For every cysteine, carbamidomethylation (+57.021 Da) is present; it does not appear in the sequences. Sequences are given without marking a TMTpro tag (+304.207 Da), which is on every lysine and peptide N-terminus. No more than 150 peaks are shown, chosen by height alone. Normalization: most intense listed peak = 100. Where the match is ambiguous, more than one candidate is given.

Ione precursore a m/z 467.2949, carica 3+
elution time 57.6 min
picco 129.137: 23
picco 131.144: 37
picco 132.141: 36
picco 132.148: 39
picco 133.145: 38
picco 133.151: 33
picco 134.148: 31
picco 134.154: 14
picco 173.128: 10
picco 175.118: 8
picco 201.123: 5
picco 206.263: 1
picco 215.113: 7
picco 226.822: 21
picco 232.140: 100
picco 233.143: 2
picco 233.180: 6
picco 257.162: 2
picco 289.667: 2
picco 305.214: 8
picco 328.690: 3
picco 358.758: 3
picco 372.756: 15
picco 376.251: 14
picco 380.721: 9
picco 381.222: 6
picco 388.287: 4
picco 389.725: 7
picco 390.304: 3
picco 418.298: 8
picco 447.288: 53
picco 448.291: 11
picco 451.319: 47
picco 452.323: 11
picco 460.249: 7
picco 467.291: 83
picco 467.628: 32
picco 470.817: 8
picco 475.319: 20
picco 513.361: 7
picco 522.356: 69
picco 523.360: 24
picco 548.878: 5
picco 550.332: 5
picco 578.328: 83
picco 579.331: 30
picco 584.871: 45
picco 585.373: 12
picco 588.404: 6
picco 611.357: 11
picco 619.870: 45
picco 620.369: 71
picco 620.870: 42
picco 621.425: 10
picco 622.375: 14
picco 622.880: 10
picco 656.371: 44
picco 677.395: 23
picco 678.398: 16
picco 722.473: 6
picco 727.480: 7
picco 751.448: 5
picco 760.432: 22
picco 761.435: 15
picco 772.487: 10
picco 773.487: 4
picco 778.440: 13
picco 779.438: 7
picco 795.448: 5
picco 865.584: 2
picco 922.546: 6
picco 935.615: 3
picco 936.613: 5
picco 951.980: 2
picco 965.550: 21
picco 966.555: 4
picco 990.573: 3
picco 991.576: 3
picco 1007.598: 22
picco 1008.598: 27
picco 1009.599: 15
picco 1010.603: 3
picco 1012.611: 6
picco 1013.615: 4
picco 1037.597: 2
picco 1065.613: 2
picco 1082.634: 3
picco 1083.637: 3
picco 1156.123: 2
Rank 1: IGIRPVIDGR [confident]
Chemical formula: C56[13C]7H111N17[15N]2O16
Calculated monoisotopic mass: 1398.8632 Da
Backbone bonds with an ion: 7 of 9
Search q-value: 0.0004
Observed mass: 1398.863 Da
Residues the ladder does not order: P5-V6, I7-D8
Assignments: y1 +R at 175.118, y2 +G at 232.140, y4 +ID at 460.249, y6 +PV at 656.371, y6^2 at 328.690, b1 +I at 418.298, b2 +G at 475.319, b3 +I at 588.404, b4^2 +R at 372.756, b6^2 +PV at 470.817, b8^2 +ID at 584.871, y2-NH3 at 215.113, y7-NH3 at 795.448, y9-NH3 at 965.550, b4-NH3 at 727.480, a1 at 390.304, prec^3 at 467.291, cleaved tag at 305.214, reporter at 129.137, reporter at 131.144, reporter at 132.141, reporter at 132.148, reporter at 133.145, reporter at 133.151, reporter at 134.148, reporter at 134.154, y2 M+1 at 233.143, prec^3 M+1 at 467.628, b8^2 M+1 at 585.373, y9-NH3 M+1 at 966.555
Another precursor seems to contribute: AAMVTVAK/3 at m/z 466.96, with b2 at 447.288, y1 at 451.319, y2 at 522.356, b3 at 578.328, y3 at 621.425, b4 at 677.395, y4 at 722.473, b5 at 778.440

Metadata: Enzyme used for proteolysis: trypsin. MS used: Orbitrap Fusion Lumos.